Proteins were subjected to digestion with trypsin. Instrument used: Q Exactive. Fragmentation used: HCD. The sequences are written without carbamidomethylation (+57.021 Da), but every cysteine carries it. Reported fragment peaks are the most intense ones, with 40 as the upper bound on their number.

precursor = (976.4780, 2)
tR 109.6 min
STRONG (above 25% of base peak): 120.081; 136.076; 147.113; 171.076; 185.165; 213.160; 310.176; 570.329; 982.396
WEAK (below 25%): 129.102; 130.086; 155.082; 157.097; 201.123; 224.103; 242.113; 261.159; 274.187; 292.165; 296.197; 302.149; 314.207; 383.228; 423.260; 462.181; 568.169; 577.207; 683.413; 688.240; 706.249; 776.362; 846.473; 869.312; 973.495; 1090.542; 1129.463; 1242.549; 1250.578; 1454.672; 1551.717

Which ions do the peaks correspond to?
147.113 is y1 | 310.176 is y2 | 423.260 is y3 | 570.329 is y4 | 683.413 is y5 | 846.473 is y6 | 1090.542 is y8 | 1250.578 is y9 | 1454.672 is y11 | 1551.717 is y12 | 776.362 is y12 2+ | 213.160 is b2 | 314.207 is b3 | 129.102 is y1-H2O | 130.086 is y1-NH3 | 292.165 is y2-H2O | 296.197 is b3-H2O | 383.228 is b4-H2O | 185.165 is a2 | 155.082 is int(PG) | 201.123 is int(VT) | 224.103 is int(SPG-H2O) | 242.113 is int(SPG) | 261.159 is int(IF) | 302.149 is int(PGF) | 462.181 is int(PGFC) | 568.169 is int(CDEY) | 577.207 is int(PGFCD) | 706.249 is int(PGFCDE) | 120.081 is immonium F | 136.076 is immonium Y

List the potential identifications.
IVTSPGFCDEYIFIYK (99%)

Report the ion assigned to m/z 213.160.
m/z 213.160 = b2; the first 2 residues (IV), charge 1+.

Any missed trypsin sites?
There are none.

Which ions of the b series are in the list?
b2 and b3.